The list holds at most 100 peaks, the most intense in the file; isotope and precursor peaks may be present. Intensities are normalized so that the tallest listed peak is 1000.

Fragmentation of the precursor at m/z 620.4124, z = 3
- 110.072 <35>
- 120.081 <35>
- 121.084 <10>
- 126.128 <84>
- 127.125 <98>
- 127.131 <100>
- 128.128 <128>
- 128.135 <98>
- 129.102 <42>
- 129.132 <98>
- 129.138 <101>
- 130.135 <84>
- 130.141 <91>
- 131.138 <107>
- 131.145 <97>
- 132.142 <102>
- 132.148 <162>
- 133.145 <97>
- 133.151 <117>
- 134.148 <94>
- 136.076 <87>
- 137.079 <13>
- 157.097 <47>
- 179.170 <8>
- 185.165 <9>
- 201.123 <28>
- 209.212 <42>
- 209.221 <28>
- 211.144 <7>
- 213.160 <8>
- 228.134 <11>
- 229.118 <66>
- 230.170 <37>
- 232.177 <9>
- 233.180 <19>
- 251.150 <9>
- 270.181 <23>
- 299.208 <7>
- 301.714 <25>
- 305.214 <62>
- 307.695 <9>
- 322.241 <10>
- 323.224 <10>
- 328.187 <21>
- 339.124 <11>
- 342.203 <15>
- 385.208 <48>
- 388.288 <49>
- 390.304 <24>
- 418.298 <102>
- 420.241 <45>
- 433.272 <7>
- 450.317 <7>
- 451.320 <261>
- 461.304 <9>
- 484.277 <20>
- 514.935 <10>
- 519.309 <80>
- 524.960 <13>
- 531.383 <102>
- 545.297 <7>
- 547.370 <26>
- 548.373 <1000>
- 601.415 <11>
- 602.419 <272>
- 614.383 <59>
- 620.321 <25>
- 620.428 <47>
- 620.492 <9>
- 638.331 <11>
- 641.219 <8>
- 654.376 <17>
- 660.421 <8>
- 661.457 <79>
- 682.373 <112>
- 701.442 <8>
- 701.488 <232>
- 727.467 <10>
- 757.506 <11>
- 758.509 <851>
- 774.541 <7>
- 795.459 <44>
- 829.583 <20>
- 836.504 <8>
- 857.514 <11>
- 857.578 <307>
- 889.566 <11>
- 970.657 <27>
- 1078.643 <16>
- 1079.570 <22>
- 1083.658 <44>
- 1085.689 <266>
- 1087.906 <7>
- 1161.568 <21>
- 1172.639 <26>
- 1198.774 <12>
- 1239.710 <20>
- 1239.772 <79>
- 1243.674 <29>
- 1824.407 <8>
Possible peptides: {"[TMTpro]-IIAVGVIDILPK[TMTpro]": 0.99}
Chemical formula: C76[13C]14H157N15[15N]4O21; Calculated monoisotopic mass: 1858.2153 Da; Error: +0.1 ppm; Explained intensity: 81%; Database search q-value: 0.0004; Protein match: Arginyl-tRNA--protein transferase 1 (ATE1, A0A9F2QXT1); Protein's organism: Python bivittatus; Neutral mass: 1858.215 Da; Order not shown by the fragments: none
Explained peaks: reporter at 126.128, reporter at 127.125, reporter at 127.131, reporter at 128.128, reporter at 128.135, int VG-CO at 129.102, reporter at 129.132, reporter at 129.138, reporter at 130.135, reporter at 130.141, reporter at 131.138, reporter at 131.145, reporter at 132.142, reporter at 132.148, reporter at 133.145, reporter at 133.151, reporter at 134.148, int VG at 157.097, int VI-CO at 185.165, int ID-CO at 201.123, int LP at 211.144, int VI at 213.160, int AVG at 228.134, int ID at 229.118, int GVI at 270.181, whole tag at 305.214, int VID at 328.187, int IDI at 342.203, int GVID at 385.208, a1 at 390.304, b1 at 418.298, y1 at 451.320, b2 at 531.383, y2 at 548.373, b3 at 602.419, y3 at 661.457, b4 at 701.488, b5 at 758.509, y4 at 774.541, a6 at 829.583, b6 at 857.578, y5 at 889.566, b7 at 970.657, b8 at 1085.689, b9 at 1198.774

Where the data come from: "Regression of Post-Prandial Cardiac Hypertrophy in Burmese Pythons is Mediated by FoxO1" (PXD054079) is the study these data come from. The analysed material came from Python bivittatus. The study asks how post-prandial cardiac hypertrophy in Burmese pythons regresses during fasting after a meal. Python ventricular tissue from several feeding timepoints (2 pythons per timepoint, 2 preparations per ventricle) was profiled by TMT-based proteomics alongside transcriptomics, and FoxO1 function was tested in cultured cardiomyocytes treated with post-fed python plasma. The sample: material: heart ventricle tissue; mixed: pooled feeding timepoints (TMT multiplex). Peptides were produced with trypsin as the protease. The spectra were recorded on Q Exactive HF-X. Where isotope peaks gave a fragment's charge, it was converted to its singly charged m/z.